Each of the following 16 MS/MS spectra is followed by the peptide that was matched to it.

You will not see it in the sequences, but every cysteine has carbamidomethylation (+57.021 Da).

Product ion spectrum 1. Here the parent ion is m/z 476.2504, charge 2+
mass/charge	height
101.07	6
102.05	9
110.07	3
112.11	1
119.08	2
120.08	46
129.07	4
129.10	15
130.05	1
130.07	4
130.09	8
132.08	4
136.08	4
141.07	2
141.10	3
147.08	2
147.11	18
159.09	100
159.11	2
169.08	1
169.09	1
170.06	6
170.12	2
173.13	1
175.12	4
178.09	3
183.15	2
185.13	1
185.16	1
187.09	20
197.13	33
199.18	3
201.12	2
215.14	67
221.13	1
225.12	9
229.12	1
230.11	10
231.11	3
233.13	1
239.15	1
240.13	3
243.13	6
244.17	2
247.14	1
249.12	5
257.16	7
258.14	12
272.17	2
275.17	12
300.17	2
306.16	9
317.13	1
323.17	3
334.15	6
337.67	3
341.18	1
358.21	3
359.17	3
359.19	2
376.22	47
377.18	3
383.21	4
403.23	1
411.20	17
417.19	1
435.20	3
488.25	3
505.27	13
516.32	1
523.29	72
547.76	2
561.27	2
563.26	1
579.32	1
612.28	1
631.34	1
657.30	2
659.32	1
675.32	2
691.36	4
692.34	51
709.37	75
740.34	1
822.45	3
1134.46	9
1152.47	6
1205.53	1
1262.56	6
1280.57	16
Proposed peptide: ELWFTQK
Confidence in the match: 99%
Other contenders: none
Elemental formula: C46H66N10O12
Calculated mass: 950.4862 Da
Stretches of unproven order: none
Peaks accounted for: 101.07 = Imm-Q, 102.05 = a1, 120.08 = Imm-F, 129.10 = y1-H2O, 130.09 = y1-NH3, 147.11 = y1, 159.09 = Imm-W, 215.14 = a2, 221.13 = internal FT-CO, 225.12 = b2-H2O, 230.11 = internal TQ, 231.11 = internal FT-H2O, 243.13 = b2, 249.12 = internal FT, 257.16 = y2-H2O, 258.14 = y2-NH3, 272.17 = internal LW-CO, 275.17 = y2, 300.17 = internal LW, 306.16 = internal WF-CO, 334.15 = internal WF, 358.21 = y3-H2O, 359.17 = internal FTQ-H2O, 359.19 = y3-NH3, 376.22 = y3, 377.18 = internal FTQ, 411.20 = b3-H2O, 417.19 = internal WFT-H2O, 435.20 = internal WFT, 505.27 = y4-H2O, 523.29 = y4, 563.26 = internal WFTQ, 659.32 = b5-H2O, 691.36 = y5-H2O, 692.34 = y5-NH3, 709.37 = y5, 822.45 = y6

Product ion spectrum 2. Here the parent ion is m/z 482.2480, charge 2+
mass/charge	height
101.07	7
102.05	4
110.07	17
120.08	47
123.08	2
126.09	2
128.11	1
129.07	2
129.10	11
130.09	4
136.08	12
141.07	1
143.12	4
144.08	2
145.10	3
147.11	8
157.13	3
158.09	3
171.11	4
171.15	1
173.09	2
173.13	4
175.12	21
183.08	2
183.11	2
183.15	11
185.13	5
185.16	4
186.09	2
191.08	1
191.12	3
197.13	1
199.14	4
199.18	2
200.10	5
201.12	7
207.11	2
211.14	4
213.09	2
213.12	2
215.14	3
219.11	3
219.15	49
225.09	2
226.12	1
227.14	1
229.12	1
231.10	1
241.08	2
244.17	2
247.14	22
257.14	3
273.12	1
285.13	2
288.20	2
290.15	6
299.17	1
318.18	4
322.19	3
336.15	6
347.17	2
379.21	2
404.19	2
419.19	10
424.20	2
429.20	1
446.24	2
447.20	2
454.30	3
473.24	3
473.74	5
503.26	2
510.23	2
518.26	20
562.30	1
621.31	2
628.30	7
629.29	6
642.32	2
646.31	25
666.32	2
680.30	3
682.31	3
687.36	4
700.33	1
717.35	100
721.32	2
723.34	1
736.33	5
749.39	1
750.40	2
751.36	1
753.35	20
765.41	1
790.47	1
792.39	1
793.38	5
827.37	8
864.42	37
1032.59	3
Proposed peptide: VFAQVEDR
Confidence in the match: 99%
Other contenders: none
Elemental formula: C42H66N12O14
Calculated mass: 962.4821 Da
Stretches of unproven order: none
Peaks accounted for: 101.07 = Imm-Q, 102.05 = Imm-E, 120.08 = Imm-F, 158.09 = y1-NH3, 175.12 = y1, 191.12 = internal FA-CO, 200.10 = internal AQ, 201.12 = internal VE-CO, 219.11 = internal FA, 219.15 = a2, 229.12 = internal VE, 247.14 = b2, 273.12 = y2-NH3, 290.15 = y2, 299.17 = internal AQV, 318.18 = b3, 347.17 = internal FAQ, 419.19 = y3, 424.20 = y7-NH3++, 446.24 = b4, 473.24 = parent-H2O++, 473.74 = parent-NH3++, 518.26 = y4, 628.30 = y5-H2O, 629.29 = y5-NH3, 646.31 = y5, 700.33 = y6-NH3, 717.35 = y6, 864.42 = y7

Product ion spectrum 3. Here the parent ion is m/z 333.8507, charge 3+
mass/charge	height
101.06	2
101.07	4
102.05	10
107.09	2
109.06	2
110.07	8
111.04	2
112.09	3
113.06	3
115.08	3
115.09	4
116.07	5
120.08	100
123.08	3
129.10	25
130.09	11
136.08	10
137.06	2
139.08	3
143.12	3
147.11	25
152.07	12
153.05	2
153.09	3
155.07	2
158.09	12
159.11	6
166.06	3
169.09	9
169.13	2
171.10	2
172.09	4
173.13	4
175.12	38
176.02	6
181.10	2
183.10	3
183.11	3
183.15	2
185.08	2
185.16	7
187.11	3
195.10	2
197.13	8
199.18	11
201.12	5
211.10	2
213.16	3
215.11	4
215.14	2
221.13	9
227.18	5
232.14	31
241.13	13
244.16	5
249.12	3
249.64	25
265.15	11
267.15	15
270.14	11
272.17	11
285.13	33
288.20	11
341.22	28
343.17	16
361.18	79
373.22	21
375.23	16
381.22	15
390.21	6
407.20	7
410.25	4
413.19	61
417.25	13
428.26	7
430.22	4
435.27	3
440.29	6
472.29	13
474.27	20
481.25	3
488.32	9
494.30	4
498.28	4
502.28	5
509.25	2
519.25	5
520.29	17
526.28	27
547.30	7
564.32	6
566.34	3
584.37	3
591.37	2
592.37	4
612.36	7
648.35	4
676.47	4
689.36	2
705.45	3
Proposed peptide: FHQILEGR
Confidence in the match: 99%
Other contenders: none
Elemental formula: C45H70N14O12
Calculated mass: 998.5298 Da
Stretches of unproven order: F1-H2
Peaks accounted for: 101.07 = Imm-Q, 102.05 = Imm-E, 110.07 = Imm-H, 112.09 = Imm-R-NH3, 120.08 = Imm-F, 158.09 = y1-NH3, 172.09 = y3-H2O++, 175.12 = y1, 181.10 = y3++, 199.18 = internal IL-CO, 215.11 = y2-NH3, 227.18 = internal IL, 232.14 = y2, 285.13 = b2, 343.17 = y3-H2O, 361.18 = y3, 413.19 = b3, 474.27 = y4, 498.28 = a4, 509.25 = b4-NH3, 526.28 = b4

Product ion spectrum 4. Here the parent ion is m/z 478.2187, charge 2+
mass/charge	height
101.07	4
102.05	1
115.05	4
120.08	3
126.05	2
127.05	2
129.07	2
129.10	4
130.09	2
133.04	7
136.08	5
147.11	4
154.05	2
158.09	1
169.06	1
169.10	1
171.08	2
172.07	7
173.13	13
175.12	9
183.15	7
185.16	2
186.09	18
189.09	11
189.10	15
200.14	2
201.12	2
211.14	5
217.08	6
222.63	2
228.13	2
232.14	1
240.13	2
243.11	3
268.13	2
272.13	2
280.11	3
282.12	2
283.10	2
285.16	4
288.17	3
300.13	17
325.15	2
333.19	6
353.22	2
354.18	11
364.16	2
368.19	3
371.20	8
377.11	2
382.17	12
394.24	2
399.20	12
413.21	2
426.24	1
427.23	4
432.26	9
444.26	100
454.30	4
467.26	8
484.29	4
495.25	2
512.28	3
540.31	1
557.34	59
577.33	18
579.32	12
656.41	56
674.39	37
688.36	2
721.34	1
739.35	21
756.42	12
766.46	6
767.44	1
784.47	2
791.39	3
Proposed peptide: SECFVTGR
Confidence in the match: 90%
Other contenders: none
Elemental formula: C39H62N12O14S
Calculated mass: 954.4229 Da
Stretches of unproven order: S1-E2
Peaks accounted for: 102.05 = Imm-E, 120.08 = Imm-F, 133.04 = Imm-C(cam), 158.09 = y1-NH3, 175.12 = y1, 189.09 = a2, 217.08 = b2, 232.14 = y2, 333.19 = y3, 377.11 = b3, 432.26 = y4, 579.32 = y5, 721.34 = y6-H2O, 739.35 = y6

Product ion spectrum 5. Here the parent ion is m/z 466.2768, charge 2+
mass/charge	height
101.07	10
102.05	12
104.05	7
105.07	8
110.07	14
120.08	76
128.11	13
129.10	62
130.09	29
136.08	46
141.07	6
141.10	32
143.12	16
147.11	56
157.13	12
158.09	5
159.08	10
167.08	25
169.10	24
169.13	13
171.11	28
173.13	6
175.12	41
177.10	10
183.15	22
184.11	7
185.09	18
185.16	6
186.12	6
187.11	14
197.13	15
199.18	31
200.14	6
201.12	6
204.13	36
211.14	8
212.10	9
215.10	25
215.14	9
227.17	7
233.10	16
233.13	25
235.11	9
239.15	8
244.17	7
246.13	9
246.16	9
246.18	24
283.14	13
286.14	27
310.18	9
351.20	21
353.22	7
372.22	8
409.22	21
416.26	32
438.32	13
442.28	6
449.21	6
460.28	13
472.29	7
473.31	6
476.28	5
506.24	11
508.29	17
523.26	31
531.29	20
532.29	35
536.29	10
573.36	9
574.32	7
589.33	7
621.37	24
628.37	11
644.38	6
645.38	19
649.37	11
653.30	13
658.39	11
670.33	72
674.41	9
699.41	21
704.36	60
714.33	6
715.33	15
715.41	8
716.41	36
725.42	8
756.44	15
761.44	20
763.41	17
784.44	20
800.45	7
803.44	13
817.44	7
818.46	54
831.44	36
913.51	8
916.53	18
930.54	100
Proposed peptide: LGSTIVDVK
Confidence in the match: 90%
Other contenders: none
Elemental formula: C41H74N10O14
Calculated mass: 930.5386 Da
Stretches of unproven order: V6-D7
Peaks accounted for: 129.10 = y1-H2O, 130.09 = y1-NH3, 143.12 = a2, 147.11 = y1, 171.11 = b2, 246.18 = y2, 460.28 = y4, 573.36 = y5, 674.41 = y6, 761.44 = y7, 800.45 = y8-H2O, 818.46 = y8

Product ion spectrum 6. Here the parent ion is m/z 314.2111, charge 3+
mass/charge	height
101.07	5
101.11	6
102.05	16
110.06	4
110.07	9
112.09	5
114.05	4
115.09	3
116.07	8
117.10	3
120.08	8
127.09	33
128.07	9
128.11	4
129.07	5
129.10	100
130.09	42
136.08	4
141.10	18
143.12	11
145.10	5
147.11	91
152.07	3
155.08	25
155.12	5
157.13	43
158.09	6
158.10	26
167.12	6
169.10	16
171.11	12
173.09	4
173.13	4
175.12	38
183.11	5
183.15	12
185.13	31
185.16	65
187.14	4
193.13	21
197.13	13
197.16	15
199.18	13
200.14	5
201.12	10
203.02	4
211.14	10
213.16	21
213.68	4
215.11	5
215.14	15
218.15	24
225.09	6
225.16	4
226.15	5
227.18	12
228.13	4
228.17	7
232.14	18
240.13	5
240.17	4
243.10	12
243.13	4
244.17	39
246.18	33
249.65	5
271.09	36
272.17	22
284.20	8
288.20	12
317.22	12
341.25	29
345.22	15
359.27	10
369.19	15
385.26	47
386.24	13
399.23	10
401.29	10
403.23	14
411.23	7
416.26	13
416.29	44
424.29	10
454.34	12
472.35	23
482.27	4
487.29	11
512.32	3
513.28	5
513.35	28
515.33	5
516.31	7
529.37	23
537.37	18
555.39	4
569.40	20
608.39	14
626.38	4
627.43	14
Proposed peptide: KVIITAPAK
Confidence in the match: 99%
Other contenders: none
Elemental formula: C44H81N11O11
Calculated mass: 939.6117 Da
Stretches of unproven order: K1-V2
Peaks accounted for: 101.11 = a1, 129.10 = y1-H2O, 130.09 = y1-NH3, 147.11 = y1, 158.10 = y3++, 200.14 = y2-H2O, 201.12 = y2-NH3, 211.14 = b2-NH3, 218.15 = y2, 228.17 = b2, 341.25 = b3, 386.24 = y4, 454.34 = b4, 487.29 = y5, 537.37 = b5-H2O, 555.39 = b5

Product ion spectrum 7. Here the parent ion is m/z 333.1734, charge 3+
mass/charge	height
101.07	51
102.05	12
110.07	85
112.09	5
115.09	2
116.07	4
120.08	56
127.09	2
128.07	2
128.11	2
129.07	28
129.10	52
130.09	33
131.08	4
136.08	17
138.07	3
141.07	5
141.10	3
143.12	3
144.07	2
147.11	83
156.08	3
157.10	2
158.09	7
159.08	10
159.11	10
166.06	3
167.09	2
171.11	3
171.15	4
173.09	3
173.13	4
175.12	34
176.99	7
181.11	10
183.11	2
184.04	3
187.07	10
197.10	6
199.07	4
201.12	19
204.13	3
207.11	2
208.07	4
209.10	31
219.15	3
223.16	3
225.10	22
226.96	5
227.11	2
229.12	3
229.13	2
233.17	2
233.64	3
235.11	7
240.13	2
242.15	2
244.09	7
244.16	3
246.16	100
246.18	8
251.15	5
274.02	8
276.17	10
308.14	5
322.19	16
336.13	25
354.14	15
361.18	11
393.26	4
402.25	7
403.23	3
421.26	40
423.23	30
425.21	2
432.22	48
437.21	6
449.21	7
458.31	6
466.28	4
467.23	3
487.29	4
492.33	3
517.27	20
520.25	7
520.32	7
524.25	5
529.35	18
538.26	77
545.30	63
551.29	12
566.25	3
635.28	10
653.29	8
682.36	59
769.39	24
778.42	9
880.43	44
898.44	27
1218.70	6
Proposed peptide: VESHLADAR
Confidence in the match: 99%
Other contenders: none
Elemental formula: C41H68N14O15
Calculated mass: 996.4989 Da
Stretches of unproven order: none
Peaks accounted for: 102.05 = Imm-E, 110.07 = Imm-H, 112.09 = Imm-R-NH3, 158.09 = y1-NH3, 175.12 = y1, 201.12 = a2, 227.11 = b4++, 229.12 = b2, 229.13 = y2-NH3, 246.16 = y2, 322.19 = internal HLA, 336.13 = internal ESH-H2O, 354.14 = internal ESH, 361.18 = y3, 432.22 = y4, 437.21 = internal HLAD, 467.23 = internal ESHL, 545.30 = y5, 682.36 = y6, 769.39 = y7, 880.43 = y8-H2O, 898.44 = y8

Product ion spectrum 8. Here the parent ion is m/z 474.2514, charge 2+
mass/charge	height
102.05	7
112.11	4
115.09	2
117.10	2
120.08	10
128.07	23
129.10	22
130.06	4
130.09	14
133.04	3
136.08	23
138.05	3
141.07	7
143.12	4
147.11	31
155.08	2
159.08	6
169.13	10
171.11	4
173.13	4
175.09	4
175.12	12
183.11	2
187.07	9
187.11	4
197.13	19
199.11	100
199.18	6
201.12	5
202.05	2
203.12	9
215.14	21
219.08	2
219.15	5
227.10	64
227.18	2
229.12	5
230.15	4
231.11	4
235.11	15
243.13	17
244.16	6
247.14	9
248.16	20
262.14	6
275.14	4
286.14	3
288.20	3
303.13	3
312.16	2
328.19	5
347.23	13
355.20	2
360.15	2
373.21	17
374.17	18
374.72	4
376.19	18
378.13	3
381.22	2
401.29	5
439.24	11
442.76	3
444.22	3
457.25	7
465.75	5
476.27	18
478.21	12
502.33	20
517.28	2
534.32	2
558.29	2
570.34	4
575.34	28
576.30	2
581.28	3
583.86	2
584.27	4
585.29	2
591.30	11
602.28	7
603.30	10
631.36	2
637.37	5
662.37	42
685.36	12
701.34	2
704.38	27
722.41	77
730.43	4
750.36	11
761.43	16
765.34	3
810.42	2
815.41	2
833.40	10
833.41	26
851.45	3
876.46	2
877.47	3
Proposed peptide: ADVCTLIR
Confidence in the match: 90%
Other contenders: none
Elemental formula: C39H70N12O13S
Calculated mass: 946.4906 Da
Stretches of unproven order: none
Peaks accounted for: 133.04 = Imm-C(cam), 159.08 = a2, 175.12 = y1, 187.07 = b2, 286.14 = b3, 288.20 = y2, 381.22 = y6++, 401.29 = y3, 502.33 = y4, 662.37 = y5, 761.43 = y6, 876.46 = y7

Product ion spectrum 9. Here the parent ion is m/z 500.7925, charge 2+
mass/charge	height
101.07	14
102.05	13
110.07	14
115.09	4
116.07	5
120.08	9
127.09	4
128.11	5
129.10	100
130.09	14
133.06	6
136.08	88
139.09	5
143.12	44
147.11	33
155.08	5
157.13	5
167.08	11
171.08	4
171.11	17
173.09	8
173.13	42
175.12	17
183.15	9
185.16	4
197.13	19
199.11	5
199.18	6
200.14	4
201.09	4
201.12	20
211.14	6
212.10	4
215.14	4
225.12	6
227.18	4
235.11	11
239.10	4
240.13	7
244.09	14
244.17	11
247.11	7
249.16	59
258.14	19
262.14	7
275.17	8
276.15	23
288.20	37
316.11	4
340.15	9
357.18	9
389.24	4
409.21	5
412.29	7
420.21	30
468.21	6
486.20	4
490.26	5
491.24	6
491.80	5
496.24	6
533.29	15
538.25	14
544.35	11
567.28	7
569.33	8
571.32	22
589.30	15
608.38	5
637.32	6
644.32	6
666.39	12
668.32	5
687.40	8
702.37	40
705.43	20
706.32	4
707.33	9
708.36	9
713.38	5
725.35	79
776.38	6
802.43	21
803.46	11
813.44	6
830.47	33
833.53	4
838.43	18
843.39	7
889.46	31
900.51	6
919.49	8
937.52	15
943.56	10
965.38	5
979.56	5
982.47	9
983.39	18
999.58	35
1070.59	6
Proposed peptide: GLKLEGDLR
Confidence in the match: 98%
Other contenders: none
Elemental formula: C43H77N13O14
Calculated mass: 999.5713 Da
Stretches of unproven order: E5-D7
Peaks accounted for: 102.05 = Imm-E, 143.12 = a2, 171.11 = b2, 175.12 = y1, 288.20 = y2, 412.29 = b4, 589.30 = y5, 702.37 = y6, 713.38 = b7, 813.44 = y7-NH3, 830.47 = y7, 943.56 = y8

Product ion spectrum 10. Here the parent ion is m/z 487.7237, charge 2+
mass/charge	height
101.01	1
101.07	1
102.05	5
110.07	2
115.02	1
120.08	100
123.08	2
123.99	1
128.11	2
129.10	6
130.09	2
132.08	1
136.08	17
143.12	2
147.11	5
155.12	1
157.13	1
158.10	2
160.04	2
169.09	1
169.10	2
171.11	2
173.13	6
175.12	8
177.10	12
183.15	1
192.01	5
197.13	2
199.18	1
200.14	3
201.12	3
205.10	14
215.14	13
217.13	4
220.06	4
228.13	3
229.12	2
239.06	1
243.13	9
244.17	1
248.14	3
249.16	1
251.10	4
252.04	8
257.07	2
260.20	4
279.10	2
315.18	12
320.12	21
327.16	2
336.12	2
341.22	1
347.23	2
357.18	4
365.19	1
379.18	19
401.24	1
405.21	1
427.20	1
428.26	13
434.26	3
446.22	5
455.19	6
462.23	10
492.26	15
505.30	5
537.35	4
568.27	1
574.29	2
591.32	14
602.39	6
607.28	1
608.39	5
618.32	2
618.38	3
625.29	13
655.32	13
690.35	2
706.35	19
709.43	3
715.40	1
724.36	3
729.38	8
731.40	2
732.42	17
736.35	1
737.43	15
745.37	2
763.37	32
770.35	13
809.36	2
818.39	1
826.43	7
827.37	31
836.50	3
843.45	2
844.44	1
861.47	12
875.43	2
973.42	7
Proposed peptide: FGDYLGM[Oxidation]R
Confidence in the match: 99%
Other contenders: none
Elemental formula: C43H63N11O13S
Calculated mass: 973.4328 Da
Stretches of unproven order: G6-M7
Peaks accounted for: 120.08 = Imm-F, 136.08 = Imm-Y, 143.12 = internal LG-CO, 171.11 = internal LG, 175.12 = y1, 177.10 = a2, 205.10 = b2, 251.10 = internal DY-CO, 279.10 = internal DY, 315.18 = y3-CH4SO, 320.12 = b3, 336.12 = internal GDY, 379.18 = y3, 428.26 = y4-CH4SO, 492.26 = y4, 591.32 = y5-CH4SO, 655.32 = y5, 706.35 = y6-CH4SO, 763.37 = y7-CH4SO, 770.35 = y6, 809.36 = y7-H2O, 827.37 = y7

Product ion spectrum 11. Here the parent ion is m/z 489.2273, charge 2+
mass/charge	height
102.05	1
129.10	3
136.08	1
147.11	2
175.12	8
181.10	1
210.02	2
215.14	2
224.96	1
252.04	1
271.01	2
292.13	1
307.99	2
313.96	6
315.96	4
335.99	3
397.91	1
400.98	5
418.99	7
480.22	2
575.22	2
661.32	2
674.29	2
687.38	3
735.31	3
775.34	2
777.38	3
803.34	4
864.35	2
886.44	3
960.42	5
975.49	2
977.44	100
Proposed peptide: CREEVER
Confidence in the match: 90%
Other contenders: none
Elemental formula: C37H64N14O15S
Calculated mass: 976.4396 Da
Stretches of unproven order: C1-R2
Peaks accounted for: 102.05 = Imm-E, 175.12 = y1, 480.22 = parent-H2O++, 575.22 = b4, 661.32 = y5, 674.29 = b5, 775.34 = a6, 803.34 = b6, 977.44 = parent

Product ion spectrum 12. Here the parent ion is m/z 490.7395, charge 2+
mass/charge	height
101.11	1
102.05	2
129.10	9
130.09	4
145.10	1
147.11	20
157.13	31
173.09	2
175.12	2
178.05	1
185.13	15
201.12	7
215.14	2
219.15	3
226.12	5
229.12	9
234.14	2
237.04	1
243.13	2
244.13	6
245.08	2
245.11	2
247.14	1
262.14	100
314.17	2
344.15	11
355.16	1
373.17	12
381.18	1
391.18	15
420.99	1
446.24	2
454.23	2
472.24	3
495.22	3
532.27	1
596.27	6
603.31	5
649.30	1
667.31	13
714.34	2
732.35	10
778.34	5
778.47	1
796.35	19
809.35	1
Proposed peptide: ALEATNM[Oxidation]SK
Confidence in the match: 99%
Other contenders: none
Elemental formula: C39H69N11O16S
Calculated mass: 979.4644 Da
Stretches of unproven order: A1-L2
Peaks accounted for: 101.11 = Imm-K, 102.05 = Imm-E, 129.10 = y1-H2O, 130.09 = y1-NH3, 147.11 = y1, 157.13 = a2, 185.13 = b2, 234.14 = y2, 314.17 = b3, 381.18 = y3, 495.22 = y4, 532.27 = y5-CH4SO, 596.27 = y5, 603.31 = y6-CH4SO, 649.30 = y6-H2O, 667.31 = y6, 732.35 = y7-CH4SO, 778.34 = y7-H2O, 796.35 = y7

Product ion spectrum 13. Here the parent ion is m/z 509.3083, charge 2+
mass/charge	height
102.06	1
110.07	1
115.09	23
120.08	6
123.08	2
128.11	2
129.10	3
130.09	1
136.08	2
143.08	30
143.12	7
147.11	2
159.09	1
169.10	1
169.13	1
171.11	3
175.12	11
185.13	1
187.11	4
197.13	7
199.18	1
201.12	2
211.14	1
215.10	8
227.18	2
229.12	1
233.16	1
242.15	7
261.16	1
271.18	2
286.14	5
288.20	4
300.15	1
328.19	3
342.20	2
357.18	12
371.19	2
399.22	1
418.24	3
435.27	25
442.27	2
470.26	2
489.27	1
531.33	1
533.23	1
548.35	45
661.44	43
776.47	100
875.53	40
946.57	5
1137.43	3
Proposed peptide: AAVDILFLR
Confidence in the match: 99%
Other contenders: none
Elemental formula: C48H80N12O12
Calculated mass: 1016.6019 Da
Stretches of unproven order: none
Peaks accounted for: 115.09 = a2, 120.08 = Imm-F, 143.08 = b2, 143.12 = internal AV-CO, 171.11 = internal AV, 175.12 = y1, 187.11 = internal VD-CO, 199.18 = internal IL-CO, 201.12 = internal DI-CO, 215.10 = internal VD, 227.18 = internal IL, 229.12 = internal DI, 233.16 = internal LF-CO, 242.15 = b3, 261.16 = internal LF, 271.18 = y2-NH3, 286.14 = internal AVD, 288.20 = y2, 328.19 = internal VDI, 342.20 = internal DIL, 357.18 = b4, 399.22 = internal AVDI, 418.24 = y3-NH3, 435.27 = y3, 442.27 = a5, 470.26 = b5, 489.27 = internal DILF, 531.33 = y4-NH3, 548.35 = y4, 661.44 = y5, 776.47 = y6, 875.53 = y7, 946.57 = y8

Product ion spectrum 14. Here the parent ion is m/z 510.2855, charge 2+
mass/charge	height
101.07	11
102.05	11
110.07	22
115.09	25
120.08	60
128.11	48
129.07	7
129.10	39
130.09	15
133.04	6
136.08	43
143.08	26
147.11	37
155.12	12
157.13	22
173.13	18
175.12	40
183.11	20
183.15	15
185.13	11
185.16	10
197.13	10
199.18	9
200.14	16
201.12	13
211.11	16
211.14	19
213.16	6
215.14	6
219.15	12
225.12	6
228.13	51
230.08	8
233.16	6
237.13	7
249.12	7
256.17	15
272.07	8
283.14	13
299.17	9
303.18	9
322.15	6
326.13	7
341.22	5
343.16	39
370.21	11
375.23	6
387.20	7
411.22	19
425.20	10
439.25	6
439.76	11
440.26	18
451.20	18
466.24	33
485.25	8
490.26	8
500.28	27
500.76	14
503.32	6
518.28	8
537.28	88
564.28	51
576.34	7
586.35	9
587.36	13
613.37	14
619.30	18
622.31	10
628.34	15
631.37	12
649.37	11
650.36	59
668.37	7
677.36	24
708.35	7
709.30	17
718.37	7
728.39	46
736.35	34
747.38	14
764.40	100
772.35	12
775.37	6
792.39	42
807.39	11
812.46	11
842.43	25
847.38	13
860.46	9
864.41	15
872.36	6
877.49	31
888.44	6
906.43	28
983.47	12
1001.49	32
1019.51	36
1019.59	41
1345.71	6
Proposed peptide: AALNLAYQR
Confidence in the match: 99%
Other contenders: none
Elemental formula: C45H74N14O13
Calculated mass: 1018.5560 Da
Stretches of unproven order: none
Peaks accounted for: 101.07 = Imm-Q, 115.09 = a2, 136.08 = Imm-Y, 143.08 = b2, 175.12 = y1, 256.17 = b3, 299.17 = internal ALN, 303.18 = y2, 341.22 = internal LNL, 370.21 = b4, 439.25 = y7++, 466.24 = y3, 537.28 = y4, 650.36 = y5, 747.38 = y6-NH3, 764.40 = y6, 860.46 = y7-NH3, 877.49 = y7

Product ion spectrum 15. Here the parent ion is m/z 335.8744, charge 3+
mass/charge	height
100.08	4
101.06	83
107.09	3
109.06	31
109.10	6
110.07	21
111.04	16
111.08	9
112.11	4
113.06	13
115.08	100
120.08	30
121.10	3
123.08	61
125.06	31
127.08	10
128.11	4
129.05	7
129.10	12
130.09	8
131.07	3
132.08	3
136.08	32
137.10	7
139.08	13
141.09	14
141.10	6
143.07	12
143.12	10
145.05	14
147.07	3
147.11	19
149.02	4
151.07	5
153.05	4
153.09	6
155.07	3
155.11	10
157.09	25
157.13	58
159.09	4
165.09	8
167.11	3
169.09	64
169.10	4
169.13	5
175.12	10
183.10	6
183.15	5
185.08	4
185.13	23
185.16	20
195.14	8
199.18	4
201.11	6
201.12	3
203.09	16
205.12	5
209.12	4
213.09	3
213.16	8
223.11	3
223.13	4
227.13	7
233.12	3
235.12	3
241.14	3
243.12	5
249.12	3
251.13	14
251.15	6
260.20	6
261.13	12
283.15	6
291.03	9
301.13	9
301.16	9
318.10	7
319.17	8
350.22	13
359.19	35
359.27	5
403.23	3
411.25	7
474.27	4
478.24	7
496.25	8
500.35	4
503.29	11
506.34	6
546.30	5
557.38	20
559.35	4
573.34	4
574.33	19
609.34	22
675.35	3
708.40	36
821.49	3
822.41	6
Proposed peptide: LALVLHPDK
Confidence in the match: 99%
Other contenders: none
Elemental formula: C47H80N12O12
Calculated mass: 1004.6019 Da
Stretches of unproven order: L1-A2, P7-D8
Peaks accounted for: 110.07 = Imm-H, 129.10 = y1-H2O, 130.09 = y1-NH3, 147.11 = y1, 157.13 = a2, 185.13 = b2, 359.19 = y3, 411.25 = y7++, 478.24 = y4-H2O, 496.25 = y4, 609.34 = y5, 708.40 = y6, 821.49 = y7

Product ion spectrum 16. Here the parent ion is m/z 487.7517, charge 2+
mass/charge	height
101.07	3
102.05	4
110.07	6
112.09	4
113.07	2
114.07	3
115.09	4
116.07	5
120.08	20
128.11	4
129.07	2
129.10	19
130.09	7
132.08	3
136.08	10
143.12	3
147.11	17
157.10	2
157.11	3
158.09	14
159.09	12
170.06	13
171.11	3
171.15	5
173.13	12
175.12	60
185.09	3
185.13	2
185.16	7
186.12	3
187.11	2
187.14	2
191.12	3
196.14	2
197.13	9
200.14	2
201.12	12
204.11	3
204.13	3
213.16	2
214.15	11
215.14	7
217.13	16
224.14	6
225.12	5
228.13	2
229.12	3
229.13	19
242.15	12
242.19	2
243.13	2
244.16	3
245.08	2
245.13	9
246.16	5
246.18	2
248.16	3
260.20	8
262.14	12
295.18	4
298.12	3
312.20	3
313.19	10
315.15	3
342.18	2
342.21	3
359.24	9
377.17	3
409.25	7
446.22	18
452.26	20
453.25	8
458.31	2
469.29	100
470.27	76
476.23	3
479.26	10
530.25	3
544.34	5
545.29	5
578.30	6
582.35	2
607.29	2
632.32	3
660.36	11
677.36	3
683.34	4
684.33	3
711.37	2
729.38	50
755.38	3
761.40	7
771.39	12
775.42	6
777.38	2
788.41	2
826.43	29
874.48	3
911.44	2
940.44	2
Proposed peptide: WQAIVDDK
Confidence in the match: 90%
Other contenders: none
Elemental formula: C44H67N11O14
Calculated mass: 973.4869 Da
Stretches of unproven order: A3-I4
Peaks accounted for: 101.07 = Imm-Q, 129.10 = y1-H2O, 130.09 = y1-NH3, 147.11 = y1, 159.09 = Imm-W, 262.14 = y2, 298.12 = b2-NH3, 315.15 = b2, 377.17 = y3, 476.23 = y4, 660.36 = y6, 771.39 = y7-NH3, 788.41 = y7

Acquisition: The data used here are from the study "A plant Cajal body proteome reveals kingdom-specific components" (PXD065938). The sample is from Nicotiana benthamiana. Proteolysis: trypsin. Charge deconvolution was applied to those fragments whose charge was readable.